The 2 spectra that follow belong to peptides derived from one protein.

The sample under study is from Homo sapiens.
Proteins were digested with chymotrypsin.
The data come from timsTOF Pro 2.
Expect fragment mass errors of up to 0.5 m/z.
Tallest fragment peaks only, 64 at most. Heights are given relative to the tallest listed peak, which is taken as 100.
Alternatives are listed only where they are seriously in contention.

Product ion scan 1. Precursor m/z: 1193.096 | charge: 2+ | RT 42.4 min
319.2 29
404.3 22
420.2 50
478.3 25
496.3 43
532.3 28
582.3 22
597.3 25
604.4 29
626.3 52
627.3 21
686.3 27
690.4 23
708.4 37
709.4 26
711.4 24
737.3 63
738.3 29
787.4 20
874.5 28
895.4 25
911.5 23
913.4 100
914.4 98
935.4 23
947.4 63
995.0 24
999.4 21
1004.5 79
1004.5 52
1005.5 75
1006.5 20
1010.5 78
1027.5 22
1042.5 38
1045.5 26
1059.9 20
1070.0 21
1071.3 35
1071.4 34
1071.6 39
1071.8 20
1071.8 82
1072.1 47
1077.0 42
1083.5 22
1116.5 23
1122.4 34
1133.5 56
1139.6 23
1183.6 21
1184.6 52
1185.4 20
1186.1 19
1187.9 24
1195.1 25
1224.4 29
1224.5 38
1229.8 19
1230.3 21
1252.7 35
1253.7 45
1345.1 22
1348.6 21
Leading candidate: [Gln->pyro-Glu]-QIATVTEKGVEIEGPLSTETNW, probability 0.99
Explained peaks: {"y9": 1004.5, "b10": 1010.5, "y6": 737.3, "y8": 947.4, "y10": 1133.5, "prec-H2O++": 1184.6, "y3": 420.2, "b5": 496.3, "b7-H2O": 708.4, "b12": 1252.7, "y6 iso1": 738.3, "y2": 319.2, "y4-NH3": 532.3, "y19++": 1045.5, "b6": 597.3, "b5-H2O": 478.3, "y18++": 995.0, "y10-NH3": 1116.5, "b11": 1139.6, "b9": 911.5}

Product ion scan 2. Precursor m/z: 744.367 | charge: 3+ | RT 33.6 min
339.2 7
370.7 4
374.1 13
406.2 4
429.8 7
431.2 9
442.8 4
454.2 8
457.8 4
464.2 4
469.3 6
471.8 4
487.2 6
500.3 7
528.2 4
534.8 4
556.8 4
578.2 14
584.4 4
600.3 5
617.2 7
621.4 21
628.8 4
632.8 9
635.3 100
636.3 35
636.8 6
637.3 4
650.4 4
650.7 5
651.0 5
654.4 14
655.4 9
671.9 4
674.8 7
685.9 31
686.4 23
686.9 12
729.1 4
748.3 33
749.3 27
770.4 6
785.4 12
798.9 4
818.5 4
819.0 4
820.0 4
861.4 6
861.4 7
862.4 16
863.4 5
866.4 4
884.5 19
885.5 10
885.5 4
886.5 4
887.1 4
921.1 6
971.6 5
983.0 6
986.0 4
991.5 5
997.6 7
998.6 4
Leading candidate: KQVLGQMVIDEELLGDGHSY, probability 0.99
Explained peaks: {"y6": 635.3, "y6 iso1": 636.3, "y7": 748.3, "b12++": 685.9, "b11++": 621.4, "b8": 884.5, "b6": 654.4, "y5": 578.2, "b7": 785.4, "b8 iso1": 885.5, "y8++": 431.2, "y8": 861.4, "b3-NH3": 339.2, "b9": 997.6, "y6-H2O": 617.2, "b4": 469.3, "y3": 406.2, "b9 iso1": 998.6, "b10++": 556.8, "b14++": 798.9}

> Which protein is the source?
Proteasome subunit beta type-4 (PSMB4, P28070).

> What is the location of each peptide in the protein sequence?
KQVLGQMVIDEELLGDGHSY (109-128), QIATVTEKGVEIEGPLSTETNW (233-254).

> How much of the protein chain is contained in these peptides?
Together they cover 42 out of 264 residues (16%).